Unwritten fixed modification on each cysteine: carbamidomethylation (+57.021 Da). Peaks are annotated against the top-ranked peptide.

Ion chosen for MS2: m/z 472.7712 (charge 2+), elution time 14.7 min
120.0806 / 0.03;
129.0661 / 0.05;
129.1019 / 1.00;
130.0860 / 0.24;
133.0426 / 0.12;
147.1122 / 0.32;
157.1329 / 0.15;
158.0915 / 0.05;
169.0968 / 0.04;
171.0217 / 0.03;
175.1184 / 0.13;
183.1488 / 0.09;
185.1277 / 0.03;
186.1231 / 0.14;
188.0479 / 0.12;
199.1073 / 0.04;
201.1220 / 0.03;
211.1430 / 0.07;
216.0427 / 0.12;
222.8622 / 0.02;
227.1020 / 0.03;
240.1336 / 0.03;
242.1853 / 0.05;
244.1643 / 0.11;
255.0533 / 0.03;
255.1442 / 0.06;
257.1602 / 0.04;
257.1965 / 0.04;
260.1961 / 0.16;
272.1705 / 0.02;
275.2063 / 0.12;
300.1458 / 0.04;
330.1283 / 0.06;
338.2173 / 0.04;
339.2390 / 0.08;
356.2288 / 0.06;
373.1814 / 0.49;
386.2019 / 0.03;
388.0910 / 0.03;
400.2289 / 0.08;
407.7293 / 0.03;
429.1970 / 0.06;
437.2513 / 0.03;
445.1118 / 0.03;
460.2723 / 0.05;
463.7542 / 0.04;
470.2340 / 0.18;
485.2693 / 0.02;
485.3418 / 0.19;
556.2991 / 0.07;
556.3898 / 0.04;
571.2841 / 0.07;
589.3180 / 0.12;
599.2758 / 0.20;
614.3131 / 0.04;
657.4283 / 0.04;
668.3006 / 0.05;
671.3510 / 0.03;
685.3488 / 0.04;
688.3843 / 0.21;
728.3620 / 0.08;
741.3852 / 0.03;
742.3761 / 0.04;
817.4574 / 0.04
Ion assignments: y1 = 147.1122, y2 = 260.1961, y4 = 460.2723, y5 = 589.3180, y6 = 688.3843, y8++ = 437.2513, b2 = 129.0661, b3 = 257.1602, b4 = 356.2288, b5 = 485.2693, b7 = 685.3488, y1-H2O = 129.1019, y1-NH3 = 130.0860, y2-H2O = 242.1853, y6-NH3 = 671.3510, y7-NH3++ = 400.2289, b3-NH3 = 240.1336, b4-H2O = 338.2173, int. EAE = 330.1283, int. VEAE = 429.1970
Proposed sequence: AGKVEAEIK, 0.99
Elemental formula: C41H73N11O14; Monoisotopic mass: 943.5338 Da; Mass error: -6.3 ppm; Cleavages seen: 7 of 8; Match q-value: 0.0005

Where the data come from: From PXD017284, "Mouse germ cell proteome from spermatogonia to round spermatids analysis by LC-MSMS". This sample is of Mus musculus origin. Digest: trypsin. Mass spectrometer: Q Exactive HF. Fragmentation method: HCD.